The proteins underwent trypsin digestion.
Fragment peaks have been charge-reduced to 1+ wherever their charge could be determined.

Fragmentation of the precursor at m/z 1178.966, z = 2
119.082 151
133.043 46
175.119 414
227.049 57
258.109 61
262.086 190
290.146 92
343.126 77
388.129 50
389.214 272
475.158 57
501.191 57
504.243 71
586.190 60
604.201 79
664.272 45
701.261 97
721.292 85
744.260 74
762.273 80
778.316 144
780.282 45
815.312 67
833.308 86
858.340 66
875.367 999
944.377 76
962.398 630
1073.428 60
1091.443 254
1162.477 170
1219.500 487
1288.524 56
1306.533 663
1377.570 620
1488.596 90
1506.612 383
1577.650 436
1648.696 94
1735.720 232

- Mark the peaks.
  y1	175.119
y2	290.146
y3	389.214
y4	504.243
y5	664.272
y6	721.292
y7	778.316
y8	875.367
y9	962.398
y10	1091.443
y11	1162.477
y12	1219.500
y13	1306.533
y14	1377.570
y15	1506.612
y16	1577.650
y17	1648.696
y18	1735.720
b2	262.086
b8	780.282
y8-NH3	858.340
y10-H2O	1073.428
y13-H2O	1288.524
y15-H2O	1488.596
b4-H2O	388.129
b5-H2O	475.158
b6-H2O	604.201
b8-H2O	762.273
b9-H2O	833.308
int. GAE	258.109
immonium C(cam)	133.043

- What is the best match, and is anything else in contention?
  TC[Carbamidomethyl]SGSESAAEASGAESPGGC[Carbamidomethyl]DVDR, 99%

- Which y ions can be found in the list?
  y1, y2, y3, y4, y5, y6, y7, y8, y9, y10, y11, y12, y13, y14, y15, y16, y17 and y18.

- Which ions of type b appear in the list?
  b2 and b8.

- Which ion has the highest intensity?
  m/z 875.367: y8, the last 8 residues (PGGCDVDR), charge 1+.

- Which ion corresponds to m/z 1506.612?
  m/z 1506.612 is due to y15, that is, the last 15 residues (EASGAESPGGCDVDR), charge 1+.